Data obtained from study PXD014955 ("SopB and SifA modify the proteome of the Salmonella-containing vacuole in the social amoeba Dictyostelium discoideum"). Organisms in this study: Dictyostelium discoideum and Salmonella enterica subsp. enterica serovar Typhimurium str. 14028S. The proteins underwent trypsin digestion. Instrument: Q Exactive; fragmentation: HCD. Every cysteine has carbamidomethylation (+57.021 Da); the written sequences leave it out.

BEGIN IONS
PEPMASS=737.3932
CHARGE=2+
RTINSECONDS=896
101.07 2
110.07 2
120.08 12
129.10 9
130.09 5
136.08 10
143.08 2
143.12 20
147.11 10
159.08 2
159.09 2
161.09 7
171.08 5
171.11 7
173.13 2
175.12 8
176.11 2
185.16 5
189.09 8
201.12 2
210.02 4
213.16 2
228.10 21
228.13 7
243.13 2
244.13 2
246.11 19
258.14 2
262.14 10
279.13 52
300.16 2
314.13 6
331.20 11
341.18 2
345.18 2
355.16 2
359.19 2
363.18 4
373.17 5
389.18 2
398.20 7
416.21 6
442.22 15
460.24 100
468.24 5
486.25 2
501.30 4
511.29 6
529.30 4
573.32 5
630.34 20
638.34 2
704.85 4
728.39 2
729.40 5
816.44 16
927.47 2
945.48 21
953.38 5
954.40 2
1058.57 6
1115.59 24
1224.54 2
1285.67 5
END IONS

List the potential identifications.
TSGLGLESVGIPTDK
Certainty: 99%

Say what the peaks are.
129.10: y1-H2O
130.09: y1-NH3
143.12: internal GL-CO
147.11: y1
161.09: a2
171.08: b2-H2O
171.11: internal GL
189.09: b2
228.10: b3-H2O
228.13: internal GLG
243.13: internal LE
244.13: y2-H2O
246.11: b3
258.14: internal SGL
262.14: y2
314.13: internal PTD
331.20: a4
341.18: b4-H2O
345.18: y3-H2O
359.19: b4
363.18: y3
373.17: internal ESVG
398.20: b5-H2O
416.21: b5
442.22: y4-H2O
460.24: y4
501.30: a6
511.29: b6-H2O
529.30: b6
573.32: y5
630.34: y6
728.39: parent-H2O 2+
729.40: y7
816.44: y8
927.47: y9-H2O
945.48: y9
1058.57: y10
1115.59: y11

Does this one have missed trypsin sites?
None present.